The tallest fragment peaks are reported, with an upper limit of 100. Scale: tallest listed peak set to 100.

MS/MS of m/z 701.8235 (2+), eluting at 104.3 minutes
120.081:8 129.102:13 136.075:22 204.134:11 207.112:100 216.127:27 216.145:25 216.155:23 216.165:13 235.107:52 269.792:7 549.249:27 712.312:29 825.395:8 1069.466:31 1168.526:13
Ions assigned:
Imm-F	120.081
y1-H2O	129.102
Imm-Y	136.075
y2	204.134
a2	207.112
b2	235.107
y5	549.249
y6	712.312
y7	825.395
y9	1069.466
y10	1168.526
Best candidate: SFVDEIYSEEGK 99%
Monoisotopic mass: 1401.6300 Da
Share of listed intensity explained: 77%
Bonds covered: 6 of 11
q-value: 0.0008
Protein: Sensory box/ggdef family protein (NAMH_1316, B9L5S2)
Order not shown by the fragments: S1-F2, D4-E5, S8-E10, G11-K12

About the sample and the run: organism=Nautilia sp. PV-1. Experimental condition: strain: PV-1; material: cells; genome: NZ_CP026530. The sample was digested using trypsin. Spectra were acquired on Q Exactive HF.